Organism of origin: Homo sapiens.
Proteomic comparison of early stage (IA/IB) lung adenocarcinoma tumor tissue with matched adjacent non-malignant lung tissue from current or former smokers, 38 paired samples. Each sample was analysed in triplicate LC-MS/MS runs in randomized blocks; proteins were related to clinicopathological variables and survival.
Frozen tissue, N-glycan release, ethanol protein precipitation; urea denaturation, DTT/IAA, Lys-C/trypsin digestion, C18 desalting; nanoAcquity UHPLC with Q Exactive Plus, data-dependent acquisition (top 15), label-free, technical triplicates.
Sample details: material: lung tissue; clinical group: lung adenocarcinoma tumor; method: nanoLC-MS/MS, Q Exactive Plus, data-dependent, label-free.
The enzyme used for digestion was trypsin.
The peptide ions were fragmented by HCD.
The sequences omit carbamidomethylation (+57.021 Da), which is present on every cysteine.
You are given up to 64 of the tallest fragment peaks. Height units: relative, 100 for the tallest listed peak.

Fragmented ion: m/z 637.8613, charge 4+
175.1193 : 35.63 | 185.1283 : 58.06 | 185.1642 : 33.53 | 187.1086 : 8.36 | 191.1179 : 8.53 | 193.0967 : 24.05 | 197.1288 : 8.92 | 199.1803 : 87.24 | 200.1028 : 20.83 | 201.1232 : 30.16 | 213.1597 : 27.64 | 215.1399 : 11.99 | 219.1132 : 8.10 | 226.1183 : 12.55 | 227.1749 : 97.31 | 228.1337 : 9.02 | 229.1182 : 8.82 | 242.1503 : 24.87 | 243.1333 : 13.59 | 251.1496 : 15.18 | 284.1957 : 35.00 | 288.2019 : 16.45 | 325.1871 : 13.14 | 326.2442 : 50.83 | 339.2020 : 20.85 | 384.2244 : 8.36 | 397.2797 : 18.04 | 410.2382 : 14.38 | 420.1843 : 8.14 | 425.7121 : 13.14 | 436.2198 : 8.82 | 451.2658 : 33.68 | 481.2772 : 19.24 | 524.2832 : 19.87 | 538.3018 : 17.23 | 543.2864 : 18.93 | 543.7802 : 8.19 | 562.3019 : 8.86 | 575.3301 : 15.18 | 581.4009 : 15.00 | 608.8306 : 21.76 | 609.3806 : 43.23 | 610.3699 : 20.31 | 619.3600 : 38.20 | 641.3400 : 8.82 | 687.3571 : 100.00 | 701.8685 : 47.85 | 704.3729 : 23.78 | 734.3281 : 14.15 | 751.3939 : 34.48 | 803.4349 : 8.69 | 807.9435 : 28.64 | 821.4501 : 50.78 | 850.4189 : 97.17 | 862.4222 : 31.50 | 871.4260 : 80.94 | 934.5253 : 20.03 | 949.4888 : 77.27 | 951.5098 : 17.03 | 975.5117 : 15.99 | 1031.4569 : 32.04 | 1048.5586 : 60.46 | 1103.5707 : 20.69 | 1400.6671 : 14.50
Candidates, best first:
#1 LHLSLQELLVWLQLKDDELSR, 0.99
Theoretical neutral mass: 2547.4061 Da | Precursor mass error: +3.9 ppm | Share of listed intensity explained: 25% | Bond coverage: 12 of 20 | Source protein: Dystrophin (DMD, P11532) | Species: Homo sapiens | Measured neutral mass: 2547.416 Da
Ions assigned:
175.1193 y1
251.1496 b2
326.2442 internal LLV
451.2658 b4
543.2864 y9-H2O++
543.7802 y9-NH3++
608.8306 y10++
701.8685 y11++
734.3281 y6
751.3939 y12++
803.4349 b7-H2O
807.9435 y13++
821.4501 b7
862.4222 y7
934.5253 b8
975.5117 y8
1103.5707 y9